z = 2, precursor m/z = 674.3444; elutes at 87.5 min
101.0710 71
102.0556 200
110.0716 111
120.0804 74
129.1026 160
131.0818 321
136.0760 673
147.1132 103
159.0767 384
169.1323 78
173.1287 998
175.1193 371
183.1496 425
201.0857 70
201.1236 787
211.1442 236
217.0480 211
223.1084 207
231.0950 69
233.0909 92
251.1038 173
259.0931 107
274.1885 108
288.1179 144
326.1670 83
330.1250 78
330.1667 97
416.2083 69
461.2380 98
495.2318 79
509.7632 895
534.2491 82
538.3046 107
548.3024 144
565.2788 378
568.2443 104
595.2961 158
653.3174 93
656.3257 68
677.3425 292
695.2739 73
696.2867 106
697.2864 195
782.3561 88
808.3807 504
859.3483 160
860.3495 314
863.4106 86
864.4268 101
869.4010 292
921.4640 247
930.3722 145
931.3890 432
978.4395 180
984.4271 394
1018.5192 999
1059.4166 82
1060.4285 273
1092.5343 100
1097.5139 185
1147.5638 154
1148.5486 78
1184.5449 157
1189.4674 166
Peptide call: SLEPLMEMNKR
Certainty: 99%
Modified residues: none | Molecular formula: C56H98N16O18S2 | Monoisotopic mass: 1346.6686 Da | Mass error: +4.2 ppm | Backbone bonds with an ion: 7 of 10 | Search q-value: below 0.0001 | Protein match: Disks large homolog 2 (DLG2, Q15700) | Position in protein: 800-810 | Neutral mass: 1346.674 Da
Labelled peaks: 102.0556 = immonium E, 173.1287 = a2, 175.1193 = y1, 183.1496 = int PL-CO, 201.1236 = b2, 211.1442 = int PL, 330.1667 = b3, 461.2380 = y7++, 509.7632 = y8++, 548.3024 = y4, 565.2788 = y9-H2O++, 677.3425 = y5, 808.3807 = y6, 921.4640 = y7, 1018.5192 = y8, 1147.5638 = y9
Looks chimeric with: YSLDSEDLYSR/2 at m/z 674.31, with 251.1038 = b2, 869.4010 = y7, 984.4271 = y8, 1097.5139 = y9, 1184.5449 = y10

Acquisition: This one is from Homo sapiens. Recorded for this sample: material: brain tissue; clinical group: idiopathic Parkinson's disease. Protease for the digest: trypsin. Mass spectrometer: Q Exactive HF. Fragmentation method: HCD.